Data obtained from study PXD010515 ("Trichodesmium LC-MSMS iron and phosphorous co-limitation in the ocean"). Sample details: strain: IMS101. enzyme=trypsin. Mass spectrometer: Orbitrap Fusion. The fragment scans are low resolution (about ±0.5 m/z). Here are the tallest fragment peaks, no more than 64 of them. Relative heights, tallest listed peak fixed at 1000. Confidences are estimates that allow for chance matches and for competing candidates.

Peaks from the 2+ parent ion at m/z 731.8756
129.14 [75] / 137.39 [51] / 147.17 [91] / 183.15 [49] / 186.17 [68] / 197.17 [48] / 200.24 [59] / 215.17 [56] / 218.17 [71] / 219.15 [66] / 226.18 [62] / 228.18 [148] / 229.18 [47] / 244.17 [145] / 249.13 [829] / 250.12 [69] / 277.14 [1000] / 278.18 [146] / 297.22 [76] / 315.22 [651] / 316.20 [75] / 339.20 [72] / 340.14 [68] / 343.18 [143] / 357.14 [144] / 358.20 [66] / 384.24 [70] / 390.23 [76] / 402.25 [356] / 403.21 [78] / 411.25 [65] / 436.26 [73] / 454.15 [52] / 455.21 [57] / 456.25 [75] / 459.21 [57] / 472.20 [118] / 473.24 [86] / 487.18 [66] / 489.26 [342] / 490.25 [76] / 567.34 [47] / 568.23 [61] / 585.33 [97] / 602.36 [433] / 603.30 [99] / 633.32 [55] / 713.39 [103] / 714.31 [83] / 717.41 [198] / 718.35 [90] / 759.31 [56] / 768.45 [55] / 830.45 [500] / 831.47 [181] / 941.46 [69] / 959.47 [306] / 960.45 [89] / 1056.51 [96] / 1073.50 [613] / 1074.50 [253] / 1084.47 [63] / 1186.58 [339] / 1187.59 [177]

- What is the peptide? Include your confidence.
  FEINEVELSSPAK (prob. 99%)

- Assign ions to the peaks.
  129.14 y1-H2O; 147.17 y1; 200.24 y2-H2O; 218.17 y2; 249.13 a2; 277.14 b2; 297.22 y3-H2O; 315.22 y3; 384.24 y4-H2O; 390.23 b3; 402.25 y4; 403.21 y4 isotope; 472.20 y5-NH3; 487.18 b4-NH3; 489.26 y5; 490.25 y5 isotope; 585.33 y6-NH3; 602.36 y6; 603.30 y6 isotope; 633.32 b5; 713.39 y7-H2O; 830.45 y8; 831.47 y8 isotope; 941.46 y9-H2O; 959.47 y9; 960.45 y9 isotope; 1056.51 y10-NH3; 1073.50 y10; 1074.50 y10 isotope; 1186.58 y11; 1187.59 y11 isotope

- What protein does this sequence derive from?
  OmpA/MotB (Tery_3734, Q10Y84), residues 199 to 211.

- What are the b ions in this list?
  b2, b3 and b5.

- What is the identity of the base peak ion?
  The signal at m/z 277.14 is annotated b2: the first 2 residues (FE), charge 1+.